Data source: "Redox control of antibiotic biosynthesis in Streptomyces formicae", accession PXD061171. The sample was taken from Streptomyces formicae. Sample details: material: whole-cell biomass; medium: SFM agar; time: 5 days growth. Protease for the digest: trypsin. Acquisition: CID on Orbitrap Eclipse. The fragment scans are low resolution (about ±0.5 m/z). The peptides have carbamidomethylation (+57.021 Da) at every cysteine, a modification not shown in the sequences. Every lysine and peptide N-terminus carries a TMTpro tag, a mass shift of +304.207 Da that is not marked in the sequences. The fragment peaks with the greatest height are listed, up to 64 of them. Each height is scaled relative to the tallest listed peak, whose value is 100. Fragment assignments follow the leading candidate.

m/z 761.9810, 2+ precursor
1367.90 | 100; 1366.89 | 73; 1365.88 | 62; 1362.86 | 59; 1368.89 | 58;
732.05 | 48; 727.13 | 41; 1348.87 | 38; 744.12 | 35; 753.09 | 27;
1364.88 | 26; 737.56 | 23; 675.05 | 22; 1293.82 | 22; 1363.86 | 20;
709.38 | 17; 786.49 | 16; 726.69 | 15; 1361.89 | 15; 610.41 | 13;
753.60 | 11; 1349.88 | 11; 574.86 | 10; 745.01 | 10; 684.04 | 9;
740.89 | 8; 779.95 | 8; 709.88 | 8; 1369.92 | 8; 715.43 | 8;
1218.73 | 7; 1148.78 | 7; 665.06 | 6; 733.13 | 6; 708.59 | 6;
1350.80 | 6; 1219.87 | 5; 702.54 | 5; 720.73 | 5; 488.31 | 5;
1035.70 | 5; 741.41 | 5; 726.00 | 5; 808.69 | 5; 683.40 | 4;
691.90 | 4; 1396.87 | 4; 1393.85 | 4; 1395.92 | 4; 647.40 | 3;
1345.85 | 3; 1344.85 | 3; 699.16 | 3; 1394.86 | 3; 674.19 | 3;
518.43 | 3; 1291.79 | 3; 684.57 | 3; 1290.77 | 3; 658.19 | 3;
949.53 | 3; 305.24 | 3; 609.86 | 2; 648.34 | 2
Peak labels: y4 = 488.31, y7 +GGI = 715.43, y8 +A = 786.49, b1 +K = 737.56, b2 +A = 808.69, b5 +GGI = 1035.70, b6 +L = 1148.78, b6++ = 574.86, b7++ +A = 610.41, b8 +E = 1348.87, b8++ = 675.05, a1 = 709.38, prec-H2O++ = 753.09, b8 M+1 = 1349.88
Top candidate: KAGGILAER - 99%
Modifications: only the fixed ones; Molecular formula: C55[13C]14H121N15[15N]4O18; Theoretical neutral mass: 1521.9488 Da; Error: -0.9 ppm; Intensity explained: 21%; Bonds covered: 6 of 8; Protein: biotin--[biotin carboxyl-carrier protein] ligase (KY5_5063, A0A291QEE3); Species: Streptomyces formicae; Order not shown by the fragments: G3-I5